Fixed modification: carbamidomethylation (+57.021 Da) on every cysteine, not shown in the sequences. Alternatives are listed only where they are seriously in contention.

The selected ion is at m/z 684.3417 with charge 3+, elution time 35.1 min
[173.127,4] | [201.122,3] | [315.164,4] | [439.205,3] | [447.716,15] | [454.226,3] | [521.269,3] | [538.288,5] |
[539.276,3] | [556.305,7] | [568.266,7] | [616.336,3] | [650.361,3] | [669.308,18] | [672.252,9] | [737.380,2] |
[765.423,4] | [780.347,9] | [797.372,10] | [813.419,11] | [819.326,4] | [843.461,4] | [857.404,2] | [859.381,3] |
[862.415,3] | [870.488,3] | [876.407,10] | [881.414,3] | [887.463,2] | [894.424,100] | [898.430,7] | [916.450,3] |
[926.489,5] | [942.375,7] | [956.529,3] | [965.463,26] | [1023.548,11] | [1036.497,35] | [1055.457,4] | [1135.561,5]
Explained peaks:
| m/z | ion |
|---|---|
| 173.127 | a2 |
| 201.122 | b2 |
| 315.164 | b3 |
| 439.205 | y8-NH3^2 |
| 447.716 | y8^2 |
| 454.226 | y4 |
| 539.276 | b6-NH3 |
| 556.305 | b6 |
| 568.266 | y5 |
| 780.347 | y7-NH3 |
| 797.372 | y7 |
| 876.407 | y8-H2O |
| 894.424 | y8 |
| 898.430 | b9-H2O |
| 916.450 | b9 |
| 965.463 | y9 |
| 1036.497 | y10 |
| 1135.561 | y11 |
Candidate: SLNLGAICSVAAPQTNSGYK
Probability correct: 99%
Could also be: nothing close
Modifications: only the fixed ones | Monoisotopic mass: 2050.0153 Da | Precursor mass error: -5.9 ppm | Matched intensity: 69% | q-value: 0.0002 | Measured neutral mass: 2050.003 Da | Order not fixed by the main ion series: S1-L2, L4-A6, I7-S9, Q14-T15, S17-K20

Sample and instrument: Species sampled: Polytomella sp. SAG 198.80. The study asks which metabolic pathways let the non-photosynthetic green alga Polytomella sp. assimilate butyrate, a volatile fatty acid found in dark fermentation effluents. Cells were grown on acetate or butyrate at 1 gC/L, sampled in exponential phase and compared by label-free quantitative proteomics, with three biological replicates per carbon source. Recorded for this sample: strain: SAG 198.80; material: cells; medium: HAP medium with acetate (1 gC/L); time: exponential growth phase. The peptides result from digestion with trypsin. Spectra from Q Exactive HF.